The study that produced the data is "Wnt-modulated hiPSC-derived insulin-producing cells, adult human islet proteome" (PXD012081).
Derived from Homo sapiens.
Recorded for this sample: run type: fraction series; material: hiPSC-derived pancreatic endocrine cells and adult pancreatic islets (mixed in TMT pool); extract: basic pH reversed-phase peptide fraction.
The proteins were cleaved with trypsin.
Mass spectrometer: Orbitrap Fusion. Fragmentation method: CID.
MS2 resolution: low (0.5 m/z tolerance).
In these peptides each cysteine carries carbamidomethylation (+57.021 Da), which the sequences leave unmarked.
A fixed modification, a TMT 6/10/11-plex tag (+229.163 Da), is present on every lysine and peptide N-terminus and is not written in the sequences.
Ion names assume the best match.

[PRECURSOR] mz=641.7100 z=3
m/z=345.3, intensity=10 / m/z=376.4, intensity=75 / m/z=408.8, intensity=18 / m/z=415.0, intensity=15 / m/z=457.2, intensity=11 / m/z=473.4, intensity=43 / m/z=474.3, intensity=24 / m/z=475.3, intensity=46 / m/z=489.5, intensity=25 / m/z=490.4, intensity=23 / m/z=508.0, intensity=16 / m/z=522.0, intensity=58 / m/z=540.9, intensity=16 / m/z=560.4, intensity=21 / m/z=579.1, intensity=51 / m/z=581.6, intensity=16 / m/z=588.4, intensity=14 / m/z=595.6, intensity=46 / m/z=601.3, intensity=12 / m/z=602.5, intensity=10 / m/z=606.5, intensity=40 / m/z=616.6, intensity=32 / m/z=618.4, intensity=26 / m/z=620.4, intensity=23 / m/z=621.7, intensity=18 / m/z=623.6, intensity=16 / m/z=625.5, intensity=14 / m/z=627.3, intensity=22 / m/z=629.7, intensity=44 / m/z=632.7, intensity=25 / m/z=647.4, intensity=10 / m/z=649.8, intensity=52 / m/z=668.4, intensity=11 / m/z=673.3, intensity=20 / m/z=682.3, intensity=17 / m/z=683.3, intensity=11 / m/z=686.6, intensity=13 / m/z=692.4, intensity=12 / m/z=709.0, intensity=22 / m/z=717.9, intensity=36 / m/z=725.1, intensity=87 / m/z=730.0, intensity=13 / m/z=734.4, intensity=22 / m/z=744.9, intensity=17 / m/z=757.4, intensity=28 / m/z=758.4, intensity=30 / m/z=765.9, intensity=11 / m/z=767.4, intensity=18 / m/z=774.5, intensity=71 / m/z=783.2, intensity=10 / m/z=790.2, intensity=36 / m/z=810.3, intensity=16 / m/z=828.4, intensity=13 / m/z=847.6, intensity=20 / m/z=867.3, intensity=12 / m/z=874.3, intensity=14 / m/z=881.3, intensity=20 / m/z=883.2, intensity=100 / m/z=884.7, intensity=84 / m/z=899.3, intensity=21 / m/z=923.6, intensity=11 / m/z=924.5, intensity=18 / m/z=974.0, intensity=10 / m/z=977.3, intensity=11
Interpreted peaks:
ion	m/z
y1 +K	376.4
y2 +L	489.5
y3 +A	560.4
y4 +S	647.4
y5 +S	734.4
y11^2+	790.2
b1 +D	345.3
b4^2+ +KGG	408.8
b6^2+ +PE	522.0
b7^2+ +F	595.6
b9^2+ +SS	682.3
b10^2+ +A	717.9
b11^2+ +L	774.5
ID: DKGGPEFSSALK 99%
Mods: only the fixed ones | Elemental formula: C78[13C]12H146N17[15N]3O25 | Calculated mass: 1922.1082 Da | Error: +0.0 ppm | Matched intensity: 26% | Bond coverage: 8 of 11 | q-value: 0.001 | Measured neutral mass: 1922.108 Da | Residues whose order the peaks leave open: K2-G4, P5-E6